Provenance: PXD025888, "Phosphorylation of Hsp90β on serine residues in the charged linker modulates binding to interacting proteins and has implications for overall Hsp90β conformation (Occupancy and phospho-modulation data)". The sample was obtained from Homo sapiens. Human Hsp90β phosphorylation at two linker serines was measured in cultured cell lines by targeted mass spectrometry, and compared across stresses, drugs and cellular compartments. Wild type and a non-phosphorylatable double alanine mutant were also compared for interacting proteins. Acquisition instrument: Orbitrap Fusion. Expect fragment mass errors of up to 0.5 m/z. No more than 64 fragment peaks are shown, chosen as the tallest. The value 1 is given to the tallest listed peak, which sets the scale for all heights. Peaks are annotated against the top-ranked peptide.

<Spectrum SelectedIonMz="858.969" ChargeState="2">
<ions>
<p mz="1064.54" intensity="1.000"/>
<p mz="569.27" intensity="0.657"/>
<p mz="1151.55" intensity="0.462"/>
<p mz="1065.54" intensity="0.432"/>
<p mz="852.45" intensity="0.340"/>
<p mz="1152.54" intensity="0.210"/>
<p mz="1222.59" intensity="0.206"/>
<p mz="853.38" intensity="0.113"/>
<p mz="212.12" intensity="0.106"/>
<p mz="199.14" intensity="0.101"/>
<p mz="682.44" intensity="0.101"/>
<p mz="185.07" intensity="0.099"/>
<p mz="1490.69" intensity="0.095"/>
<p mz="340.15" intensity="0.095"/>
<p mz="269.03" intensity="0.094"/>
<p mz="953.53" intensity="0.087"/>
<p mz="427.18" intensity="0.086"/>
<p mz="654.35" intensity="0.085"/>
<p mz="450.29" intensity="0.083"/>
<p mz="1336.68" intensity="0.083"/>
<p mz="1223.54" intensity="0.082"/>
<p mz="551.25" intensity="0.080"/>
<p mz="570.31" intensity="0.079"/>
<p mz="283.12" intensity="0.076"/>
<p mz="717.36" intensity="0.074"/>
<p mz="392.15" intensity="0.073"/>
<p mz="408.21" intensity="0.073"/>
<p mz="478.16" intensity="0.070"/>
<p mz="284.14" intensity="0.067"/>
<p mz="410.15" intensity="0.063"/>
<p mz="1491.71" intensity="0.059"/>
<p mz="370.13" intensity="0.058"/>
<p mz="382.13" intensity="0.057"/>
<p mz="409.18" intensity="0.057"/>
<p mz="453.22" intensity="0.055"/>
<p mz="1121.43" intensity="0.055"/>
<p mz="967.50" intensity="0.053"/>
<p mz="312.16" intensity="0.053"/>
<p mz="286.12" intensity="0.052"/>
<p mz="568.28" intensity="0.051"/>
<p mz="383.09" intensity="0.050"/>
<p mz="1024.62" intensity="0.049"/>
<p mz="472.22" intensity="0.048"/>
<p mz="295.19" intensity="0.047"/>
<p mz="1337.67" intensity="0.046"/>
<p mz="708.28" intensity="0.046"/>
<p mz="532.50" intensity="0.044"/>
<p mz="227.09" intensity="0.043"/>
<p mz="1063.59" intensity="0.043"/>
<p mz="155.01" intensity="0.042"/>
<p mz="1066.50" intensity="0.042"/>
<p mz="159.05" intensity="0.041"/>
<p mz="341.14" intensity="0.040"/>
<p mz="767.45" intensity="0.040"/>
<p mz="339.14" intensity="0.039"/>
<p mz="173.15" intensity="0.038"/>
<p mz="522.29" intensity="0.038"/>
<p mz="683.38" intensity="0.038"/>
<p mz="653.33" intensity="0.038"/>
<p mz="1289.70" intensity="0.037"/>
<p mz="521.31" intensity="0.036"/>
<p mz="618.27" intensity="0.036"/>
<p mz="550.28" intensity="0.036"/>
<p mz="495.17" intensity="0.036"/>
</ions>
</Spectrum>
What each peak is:
1064.54,y9
569.27,y4
1151.55,y10
1065.54,y9 isotope
852.45,y7
1152.54,y10 isotope
1222.59,y11
853.38,y7 isotope
199.14,a2
682.44,y5
185.07,y1
1490.69,y14
269.03,y2-NH3
1336.68,y12
1223.54,y11 isotope
551.25,y4-H2O
570.31,y4 isotope
717.36,y13++
478.16,b5-NH3
284.14,b3
1491.71,y14 isotope
967.50,y8
286.12,y2
472.22,y3
1337.67,y12 isotope
227.09,b2
159.05,immonium W
683.38,y5 isotope
653.33,b7
495.17,b5
Sequences that fit:
1) LLGPNASPDGLIPWTR[Label:13C(6)15N(4)] (99%)
Formula: C72[13C]6H123N17[15N]4O22 | Calculated monoisotopic mass: 1715.9234 Da | From protein: Signal transducer and activator of transcription 1-alpha/beta (STAT1, P42224) | Precursor neutral mass: 1715.923 Da | Stretches of unproven order: G10-L11